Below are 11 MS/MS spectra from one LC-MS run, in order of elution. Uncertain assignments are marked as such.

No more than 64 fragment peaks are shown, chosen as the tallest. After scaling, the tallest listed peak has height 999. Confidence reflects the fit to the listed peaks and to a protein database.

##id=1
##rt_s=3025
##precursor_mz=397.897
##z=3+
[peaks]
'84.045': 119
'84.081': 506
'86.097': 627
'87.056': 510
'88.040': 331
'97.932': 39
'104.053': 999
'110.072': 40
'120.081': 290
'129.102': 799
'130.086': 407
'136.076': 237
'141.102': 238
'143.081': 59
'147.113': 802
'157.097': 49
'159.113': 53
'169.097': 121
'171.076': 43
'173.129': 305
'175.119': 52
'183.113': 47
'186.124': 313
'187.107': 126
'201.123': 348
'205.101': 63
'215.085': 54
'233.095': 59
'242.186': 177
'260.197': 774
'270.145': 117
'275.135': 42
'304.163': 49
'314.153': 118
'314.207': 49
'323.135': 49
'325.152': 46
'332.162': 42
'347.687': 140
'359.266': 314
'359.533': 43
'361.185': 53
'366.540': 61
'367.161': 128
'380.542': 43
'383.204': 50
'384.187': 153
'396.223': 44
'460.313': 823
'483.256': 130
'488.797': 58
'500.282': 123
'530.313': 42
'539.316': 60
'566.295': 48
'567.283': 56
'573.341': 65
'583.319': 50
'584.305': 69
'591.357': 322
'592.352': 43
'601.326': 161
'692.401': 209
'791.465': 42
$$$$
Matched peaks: 147.113 y1 +K, 260.197 y2 +L, 359.266 y3 +V, 460.313 y4 +T, 591.357 y5 +M, 692.401 y6 +T, 791.465 y7 +V, 488.797 y8(2+) +K[+57.0215], 539.316 y9(2+) +T, 500.282 b4, 601.326 b5 +T, 129.102 y1-H2O, 130.086 y1-NH3, 242.186 y2-H2O, 573.341 y5-H2O, 530.313 y9-H2O(2+), 383.204 b3-H2O, 384.187 b3-NH3, 483.256 b4-NH3, 583.319 b5-H2O, 584.305 b5-NH3, 87.056 a1, 173.129 int(VT-CO), 183.113 int(VT-H2O), 201.123 int(VT), 205.101 int(TM-CO), 215.085 int(TM-H2O), 233.095 int(TM), 314.153 int(VTM-H2O), 314.207 int(TVL), 332.162 int(VTM), 84.081 K-NH3 immonium, 86.097 L/I immonium, 104.053 M immonium
Top hit: NTK[+57.0215]VTMTVLK, more likely than not / [+57.0215]-NTKVTMTVLK, less likely
The peaks do not settle the modification site.
Protein's organism: Nematostella vectensis

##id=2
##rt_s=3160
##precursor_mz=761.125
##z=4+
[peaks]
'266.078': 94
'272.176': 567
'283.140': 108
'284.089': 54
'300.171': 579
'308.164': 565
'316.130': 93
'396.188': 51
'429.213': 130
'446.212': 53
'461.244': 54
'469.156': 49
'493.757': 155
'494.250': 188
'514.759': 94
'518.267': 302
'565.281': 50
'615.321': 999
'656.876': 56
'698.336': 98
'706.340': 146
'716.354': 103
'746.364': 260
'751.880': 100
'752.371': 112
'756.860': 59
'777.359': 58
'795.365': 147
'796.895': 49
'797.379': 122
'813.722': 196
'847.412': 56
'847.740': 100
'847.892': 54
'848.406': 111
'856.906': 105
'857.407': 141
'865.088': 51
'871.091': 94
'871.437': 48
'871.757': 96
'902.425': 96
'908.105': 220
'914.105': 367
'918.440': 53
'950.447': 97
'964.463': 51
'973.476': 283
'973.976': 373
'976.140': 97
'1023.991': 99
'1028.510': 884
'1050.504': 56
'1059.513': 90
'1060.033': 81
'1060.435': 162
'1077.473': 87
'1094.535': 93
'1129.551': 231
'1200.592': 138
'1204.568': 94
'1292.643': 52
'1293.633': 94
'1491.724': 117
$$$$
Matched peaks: 461.244 y5, 518.267 y6 +G, 615.321 y7 +P, 308.164 y7(2+), 1028.510 y12, 514.759 y12(2+), 1129.551 y13 +T, 565.281 y13(2+), 1200.592 y14 +A, 1491.724 y17 +PGH, 746.364 y17(2+), 796.895 y18(2+) +T, 973.476 y22(2+), 1023.991 y23(2+) +T, 1059.513 y24(2+) +A, 752.371 y25(3+) +H, 813.722 y27(3+) +PS, 847.412 y28(3+) +T, 871.091 y29(3+) +A, 914.105 y30(3+) +E, 976.140 y31(3+) +W, 300.171 b2 +IW, 429.213 b3 +E, 1094.535 b10, 857.407 y10-NH3, 964.463 y22-H2O(2+), 1050.504 y24-H2O(2+), 1204.568 b25-NH3(2+), 272.176 a2, 283.140 int(PGQ), 316.130 int(WE), 847.740 y28(3+)+i, 973.976 y22(2+)+i
Top hit: IWEATPSHATPGQATPGHATPGGTTPGGASAR isolated at M+2, almost certain
Formula: C130H199N41O44
Share of listed intensity explained: 72%
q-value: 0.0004
Protein's organism: Nematostella vectensis
Stretches of unproven order: P6-S7, P11-A14, P16-H18, P21-T25, G28-R32

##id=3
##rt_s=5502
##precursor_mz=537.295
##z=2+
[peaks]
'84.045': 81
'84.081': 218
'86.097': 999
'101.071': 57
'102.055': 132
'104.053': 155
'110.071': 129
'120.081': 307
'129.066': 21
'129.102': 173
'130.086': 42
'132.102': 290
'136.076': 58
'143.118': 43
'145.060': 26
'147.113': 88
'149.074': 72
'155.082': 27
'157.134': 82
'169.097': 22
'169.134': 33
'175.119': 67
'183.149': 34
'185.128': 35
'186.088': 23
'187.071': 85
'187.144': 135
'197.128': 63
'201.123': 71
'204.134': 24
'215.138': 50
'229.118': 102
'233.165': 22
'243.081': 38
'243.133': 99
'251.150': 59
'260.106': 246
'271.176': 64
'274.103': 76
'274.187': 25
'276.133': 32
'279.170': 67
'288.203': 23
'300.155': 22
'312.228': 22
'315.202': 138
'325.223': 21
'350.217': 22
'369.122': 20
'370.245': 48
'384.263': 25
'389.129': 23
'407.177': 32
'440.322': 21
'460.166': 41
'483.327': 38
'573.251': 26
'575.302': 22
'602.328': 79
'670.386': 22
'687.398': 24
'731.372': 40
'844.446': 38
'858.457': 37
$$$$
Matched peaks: 132.102 y1 +L, 271.176 b2 +[+43.0058]-KV, 370.245 b3 +V, 483.327 b4 +I, 243.133 y2-H2O, 300.155 y3-H2O, 573.251 y6-H2O, 274.103 int(ADS), 312.228 int(VVI), 389.129 int(DSGE), 84.045 E-H2O immonium, 84.081 K-NH3 immonium, 86.097 L/I immonium, 102.055 E immonium
Top hit: [+43.0058]-KVVIADSGEL, less likely / K[+43.0058]VVIADSGEL, less likely
The peaks do not settle the modification site.

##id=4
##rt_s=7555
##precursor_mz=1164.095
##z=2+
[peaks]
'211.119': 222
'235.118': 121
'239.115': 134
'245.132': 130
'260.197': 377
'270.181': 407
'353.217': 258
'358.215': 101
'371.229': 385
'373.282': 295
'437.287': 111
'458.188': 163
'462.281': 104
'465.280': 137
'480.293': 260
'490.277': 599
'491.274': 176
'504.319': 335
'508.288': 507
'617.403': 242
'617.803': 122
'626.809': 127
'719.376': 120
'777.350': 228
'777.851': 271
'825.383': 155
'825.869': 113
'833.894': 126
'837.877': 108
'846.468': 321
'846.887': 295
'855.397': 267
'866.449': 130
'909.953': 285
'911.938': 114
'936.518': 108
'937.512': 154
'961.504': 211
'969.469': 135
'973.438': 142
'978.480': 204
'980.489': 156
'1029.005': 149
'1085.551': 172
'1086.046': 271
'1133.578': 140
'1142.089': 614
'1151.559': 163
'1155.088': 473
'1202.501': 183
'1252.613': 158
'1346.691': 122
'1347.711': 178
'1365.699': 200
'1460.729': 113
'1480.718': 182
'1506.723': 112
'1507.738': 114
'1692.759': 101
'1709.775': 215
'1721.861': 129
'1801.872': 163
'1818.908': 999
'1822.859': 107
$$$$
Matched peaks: 260.197 y2 +LK, 373.282 y3 +I, 504.319 y4 +M, 617.403 y5 +L, 1709.775 b15, 855.397 b15(2+), 1822.859 b16 +L, 911.938 b16(2+), 1692.759 b15-NH3, 846.887 b15-NH3(2+), 1155.088 p-NH3(2+), 358.215 int(LLM)
Top hit: ADARRVGAC[+57.0215]HDSHYLLMILK isolated at M+1, about even

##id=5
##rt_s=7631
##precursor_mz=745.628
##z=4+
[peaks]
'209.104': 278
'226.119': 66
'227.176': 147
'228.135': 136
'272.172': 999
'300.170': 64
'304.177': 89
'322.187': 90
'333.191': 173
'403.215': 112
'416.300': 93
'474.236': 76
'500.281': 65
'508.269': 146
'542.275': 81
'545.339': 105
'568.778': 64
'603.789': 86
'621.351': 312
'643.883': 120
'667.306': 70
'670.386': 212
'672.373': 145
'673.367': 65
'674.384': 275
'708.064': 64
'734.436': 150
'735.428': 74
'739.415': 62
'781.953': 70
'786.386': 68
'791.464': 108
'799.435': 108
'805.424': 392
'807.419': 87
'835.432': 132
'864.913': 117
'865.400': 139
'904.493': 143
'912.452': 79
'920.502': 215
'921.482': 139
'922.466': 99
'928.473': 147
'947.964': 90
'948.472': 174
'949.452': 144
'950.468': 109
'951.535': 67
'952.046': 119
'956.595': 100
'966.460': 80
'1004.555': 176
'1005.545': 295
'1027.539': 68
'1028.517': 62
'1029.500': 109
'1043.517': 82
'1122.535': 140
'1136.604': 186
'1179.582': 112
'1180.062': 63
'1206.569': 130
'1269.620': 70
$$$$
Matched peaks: 416.300 y3 +IRK, 545.339 y4 +E, 674.384 y5 +E, 805.424 y6 +M, 403.215 y6(2+), 904.493 y7 +V, 1005.545 y8 +T, 912.452 y15(2+), 947.964 y16(2+) +A, 1029.500 y17(2+) +Y, 1122.535 y19(2+) +GE, 786.386 y20(3+) +L, 209.104 b2 +HA, 322.187 b3 +L, 508.269 b4 +W, 621.351 b5 +I, 734.436 b6 +L, 791.464 b7 +G, 920.502 b8 +E, 1269.620 b11 +YAD, 864.913 b15(2+), 304.177 b3-H2O, 1136.604 b10-H2O, 227.176 int(IL), 300.170 int(LW), 948.472 y16(2+)+i
Top hit: HALWILGEYADSKEDIMTVMEEIRK isolated at M+2, almost certain
Formula: C132H209N33O41S2
Share of listed intensity explained: 46%
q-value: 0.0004
Stretches of unproven order: H1-A2, S12-D15, I16-M17, I23-K25

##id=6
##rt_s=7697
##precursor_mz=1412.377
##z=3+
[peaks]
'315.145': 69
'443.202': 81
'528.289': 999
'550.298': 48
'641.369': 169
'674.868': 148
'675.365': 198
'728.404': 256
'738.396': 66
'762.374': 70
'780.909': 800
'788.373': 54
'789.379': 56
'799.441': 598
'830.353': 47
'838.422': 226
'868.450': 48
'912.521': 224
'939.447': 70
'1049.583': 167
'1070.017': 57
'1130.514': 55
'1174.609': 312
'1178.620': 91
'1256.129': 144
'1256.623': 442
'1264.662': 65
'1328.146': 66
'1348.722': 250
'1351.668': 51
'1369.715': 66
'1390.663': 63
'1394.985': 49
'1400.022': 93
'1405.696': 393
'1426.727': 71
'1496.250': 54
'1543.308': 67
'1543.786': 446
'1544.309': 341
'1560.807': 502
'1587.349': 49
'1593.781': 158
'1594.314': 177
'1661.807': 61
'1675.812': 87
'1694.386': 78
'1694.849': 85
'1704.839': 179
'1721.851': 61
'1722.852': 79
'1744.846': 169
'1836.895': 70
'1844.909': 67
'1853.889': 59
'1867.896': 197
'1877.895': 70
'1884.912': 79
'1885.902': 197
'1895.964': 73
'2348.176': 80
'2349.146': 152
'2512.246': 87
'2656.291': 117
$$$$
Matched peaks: 528.289 y5, 641.369 y6 +L, 728.404 y7 +S, 799.441 y8 +A, 912.521 y9 +I, 1049.583 y10 +H, 1178.620 y11 +E, 1348.722 y13 +GL, 674.868 y13(2+), 1560.807 y15 +PD, 780.909 y15(2+), 838.422 y16(2+) +D, 1877.895 y18 +SD, 939.447 y18(2+), 2348.176 y22, 1174.609 y22(2+), 1256.129 y23(2+) +Y, 1426.727 y26(2+) +N[+0.9840]LI, 1543.786 y28(2+) +PH, 1594.314 y29(2+) +T, 1895.964 y35(2+), 315.145 b2 +QW, 443.202 b3 +Q, 1722.852 b15, 1885.902 b16 +Y, 1130.514 b10-NH3, 1704.839 b15-H2O, 1867.896 b16-H2O, 1328.146 b23-H2O(2+), 1744.846 b31-NH3(2+), 1844.909 b33-NH3(2+), 1694.849 a15, 1405.696 p-H2O(3+), 675.365 y13(2+)+i, 1256.623 y23(2+)+i
Top hit: QWQSTNTSLTPHN[+0.9840]LIYPLFISDDPDGLEHIASLPGQAR isolated at M+2, highly likely
Formula: C189H286N50O61
Share of listed intensity explained: 78%
Protein's organism: Nematostella vectensis
Stretches of unproven order: Q1-W2, S4-L9, P11-H12, N13-I15, P17-I20, S21-D22, P24-D25, G26-L27, P34-R38

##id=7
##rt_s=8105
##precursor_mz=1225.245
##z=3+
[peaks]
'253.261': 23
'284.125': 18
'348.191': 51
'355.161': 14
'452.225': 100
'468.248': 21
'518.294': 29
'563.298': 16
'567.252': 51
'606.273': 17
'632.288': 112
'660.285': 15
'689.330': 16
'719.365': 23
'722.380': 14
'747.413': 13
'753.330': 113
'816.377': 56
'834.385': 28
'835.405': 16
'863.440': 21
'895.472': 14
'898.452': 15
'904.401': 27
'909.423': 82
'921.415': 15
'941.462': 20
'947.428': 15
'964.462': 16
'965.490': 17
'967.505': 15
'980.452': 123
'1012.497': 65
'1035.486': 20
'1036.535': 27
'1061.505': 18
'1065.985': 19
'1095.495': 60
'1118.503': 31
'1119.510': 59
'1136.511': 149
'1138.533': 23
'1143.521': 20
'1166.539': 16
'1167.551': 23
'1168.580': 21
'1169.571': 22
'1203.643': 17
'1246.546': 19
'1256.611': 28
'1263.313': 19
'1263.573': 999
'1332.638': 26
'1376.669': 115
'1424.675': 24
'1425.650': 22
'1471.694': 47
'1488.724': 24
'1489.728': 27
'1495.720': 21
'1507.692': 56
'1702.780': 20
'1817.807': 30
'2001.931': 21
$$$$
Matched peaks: 452.225 y3 +NYR, 567.252 y4 +D, 284.125 y4(2+), 753.330 y5 +W, 909.423 y7 +GV, 980.452 y8 +A, 1095.495 y9 +D, 1166.539 y10 +A, 1263.573 y11 +P, 632.288 y11(2+), 1376.669 y12 +I, 719.365 b6, 834.385 b7 +D, 921.415 b8 +S, 1136.511 b10 +NT, 1332.638 b12 +PV, 1488.724 b14 +GV, 1246.546 y11-NH3, 816.377 b7-H2O, 1118.503 b10-H2O, 1471.694 b14-NH3, 355.161 int(PADA), 468.248 int(PVGVD), 1119.510 b10-H2O+i, 1167.551 y10+i, 1489.728 b14+i
Top hit: LLEEYADSNTPVGVDLSSGEAM[+15.9949]IPADAGVWDNYR isolated at M+3, highly likely
Formula: C159H240N40O58S
Share of listed intensity explained: 73%
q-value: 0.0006
Protein's organism: Nematostella vectensis
Stretches of unproven order: L1-A6, N9-T10, P11-V12, G13-V14, D15-M22, G28-V29, N32-R34

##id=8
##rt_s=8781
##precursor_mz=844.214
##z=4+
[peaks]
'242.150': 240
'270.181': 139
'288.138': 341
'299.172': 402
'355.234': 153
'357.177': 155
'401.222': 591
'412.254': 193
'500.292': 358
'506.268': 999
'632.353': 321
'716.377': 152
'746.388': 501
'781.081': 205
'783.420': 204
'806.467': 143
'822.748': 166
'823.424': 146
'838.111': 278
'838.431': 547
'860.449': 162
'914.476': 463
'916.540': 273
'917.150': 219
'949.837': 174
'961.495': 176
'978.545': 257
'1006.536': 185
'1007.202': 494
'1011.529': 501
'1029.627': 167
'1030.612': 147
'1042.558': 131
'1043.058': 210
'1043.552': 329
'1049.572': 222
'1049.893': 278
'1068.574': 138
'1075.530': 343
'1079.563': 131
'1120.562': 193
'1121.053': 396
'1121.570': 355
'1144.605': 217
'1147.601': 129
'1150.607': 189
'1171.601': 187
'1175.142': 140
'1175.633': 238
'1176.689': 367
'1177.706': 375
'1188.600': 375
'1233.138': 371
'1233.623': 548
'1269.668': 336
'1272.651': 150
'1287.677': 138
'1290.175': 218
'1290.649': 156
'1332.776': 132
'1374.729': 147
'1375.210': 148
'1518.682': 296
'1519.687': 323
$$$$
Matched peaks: 916.540 y8, 1029.627 y9 +L, 1176.689 y10 +F, 1332.776 y12 +GV, 1120.562 y19(2+), 1233.138 y21(2+) +PK, 1374.729 y24(2+) +GIL, 949.837 y25(3+) +V, 1006.536 y27(3+) +GI, 355.234 b3 +ILQ, 412.254 b4 +G, 1011.529 b18-H2O(2+)
Top hit: ILQGIVGILPKPLMDMC[+57.0215]C[+57.0215]GVFLSNLKDLVK isolated at M+2, highly likely
Formula: C152H259N37O40S4
Share of listed intensity explained: 16%
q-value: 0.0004
Protein's organism: Nematostella vectensis
Stretches of unproven order: I1-Q3, G7-L9, P10-K11, P12-C18, G19-V20, S23-K30

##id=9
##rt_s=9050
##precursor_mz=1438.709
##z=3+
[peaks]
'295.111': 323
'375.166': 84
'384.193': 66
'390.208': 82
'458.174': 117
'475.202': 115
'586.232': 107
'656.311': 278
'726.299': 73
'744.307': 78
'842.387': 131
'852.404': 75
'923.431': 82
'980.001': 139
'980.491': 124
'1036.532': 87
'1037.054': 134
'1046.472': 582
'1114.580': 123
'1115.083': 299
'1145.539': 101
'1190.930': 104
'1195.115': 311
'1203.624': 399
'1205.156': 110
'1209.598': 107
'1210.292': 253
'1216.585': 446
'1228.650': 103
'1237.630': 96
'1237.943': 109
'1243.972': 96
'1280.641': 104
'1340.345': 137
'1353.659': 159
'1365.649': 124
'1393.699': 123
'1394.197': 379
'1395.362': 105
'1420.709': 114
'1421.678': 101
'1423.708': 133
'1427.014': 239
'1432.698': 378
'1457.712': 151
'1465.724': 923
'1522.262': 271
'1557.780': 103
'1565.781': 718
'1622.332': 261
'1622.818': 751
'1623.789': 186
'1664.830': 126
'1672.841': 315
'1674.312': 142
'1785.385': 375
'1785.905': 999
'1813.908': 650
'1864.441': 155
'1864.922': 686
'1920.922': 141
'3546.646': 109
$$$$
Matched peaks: 390.208 y3 +QSR, 656.311 y5 +HE, 842.387 y6 +W, 1046.472 y8 +GF, 1145.539 y9 +V, 1216.585 y10 +A, 1353.659 y11 +H, 980.001 y16(2+), 1036.532 y17(2+) +I, 1114.580 y19(2+) +GV, 1393.699 y24(2+), 1465.724 y26(2+) +GS, 1522.262 y27(2+) +L, 1565.781 y28(2+) +S, 1622.332 y29(2+) +L, 1672.841 y30(2+) +T, 1785.385 y32(2+) +PQ, 1813.908 y33(2+) +G, 1864.441 y34(2+) +T, 295.111 b2 +MY, 458.174 b3 +Y, 586.232 b4 +Q, 744.307 b6 +TG, 726.299 b6-H2O, 1365.649 b12-H2O, 1432.698 p-NH3(3+), 1115.083 y19(2+)+i, 1394.197 y24(2+)+i
Top hit: MYYQTGPQTLSLGSGC[+57.0215]NQVGVILHELLHAVGFWHEQSR isolated at M+1, almost certain
Formula: C192H290N54O56S2
Share of listed intensity explained: 54%
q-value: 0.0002
Protein's organism: Nematostella vectensis
Stretches of unproven order: M1-Y2, P7-Q8, G13-S14, G15-V19, G20-V21, L23-L27, G31-F32, H34-E35, Q36-R38

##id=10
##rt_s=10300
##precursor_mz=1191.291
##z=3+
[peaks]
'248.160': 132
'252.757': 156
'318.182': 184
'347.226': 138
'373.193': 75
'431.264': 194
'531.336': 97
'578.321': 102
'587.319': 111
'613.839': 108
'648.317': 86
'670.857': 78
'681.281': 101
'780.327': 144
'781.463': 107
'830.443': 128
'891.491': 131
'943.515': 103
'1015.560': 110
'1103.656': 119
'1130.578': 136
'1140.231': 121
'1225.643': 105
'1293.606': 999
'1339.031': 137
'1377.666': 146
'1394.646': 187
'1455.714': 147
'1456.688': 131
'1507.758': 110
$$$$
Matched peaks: 248.160 y2 +TK, 347.226 y3 +V, 1293.606 y11, 1394.646 y12 +T, 1507.758 y13 +L, 587.319 b5, 830.443 b8 +TAA, 943.515 b9 +L, 1225.643 b13-H2O
Top hit: YPNLVTAALAASAPILYFQGLTPC[+57.0215]EGFNEIVTK isolated at M+3, highly likely
Formula: C165H254N38O48S
Share of listed intensity explained: 44%
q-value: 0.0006
Protein's organism: Nematostella vectensis
Stretches of unproven order: Y1-V5, T6-A8, A10-G20, P23-I30, T32-K33

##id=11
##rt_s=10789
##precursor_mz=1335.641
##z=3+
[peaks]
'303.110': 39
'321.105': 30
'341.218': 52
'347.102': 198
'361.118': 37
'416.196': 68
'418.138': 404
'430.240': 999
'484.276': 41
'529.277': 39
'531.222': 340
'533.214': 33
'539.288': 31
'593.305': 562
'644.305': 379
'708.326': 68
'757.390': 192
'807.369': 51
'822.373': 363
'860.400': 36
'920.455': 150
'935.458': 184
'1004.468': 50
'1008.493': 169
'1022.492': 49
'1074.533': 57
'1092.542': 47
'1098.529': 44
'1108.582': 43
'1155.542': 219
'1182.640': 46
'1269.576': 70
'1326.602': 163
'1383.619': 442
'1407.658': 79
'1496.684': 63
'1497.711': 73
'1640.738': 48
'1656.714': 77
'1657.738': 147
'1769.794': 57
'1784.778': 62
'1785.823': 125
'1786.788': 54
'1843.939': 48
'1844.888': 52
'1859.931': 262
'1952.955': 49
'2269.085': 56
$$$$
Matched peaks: 430.240 y4, 593.305 y5 +Y, 708.326 y6 +D, 822.373 y7 +N, 935.458 y8 +I, 1098.529 y9 +Y, 1155.542 y10 +G, 1269.576 y11 +N, 1326.602 y12 +G, 1383.619 y13 +G, 1784.778 y16 +QC[+57.0215]L, 347.102 b3 +DC[+57.0215]A, 418.138 b4 +A, 531.222 b5 +I, 644.305 b6 +I, 757.390 b7 +L, 920.455 b8 +Y, 1092.542 b10 +TA, 1074.533 b10-H2O, 303.110 int(C[+57.0215]AA), 416.196 int(C[+57.0215]AAI)
Top hit: DC[+57.0215]AAIILYTAENATQVALDAIQC[+57.0215]LGGNGYINDYPTGR isolated at M+3, more likely than not / DC[+57.0215]AAIILYTAEN[+0.9840]ATQVALDAIQC[+57.0215]LGGNGYINDYPTGR isolated at M+2, less likely
Either deamidation, or the instrument picked a heavier isotope.
Protein's organism: Nematostella vectensis

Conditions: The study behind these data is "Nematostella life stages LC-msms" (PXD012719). Origin (species): Nematostella vectensis. Proteolytic enzyme: trypsin. Mass spectrometer: Q Exactive. Fragmentation method: HCD.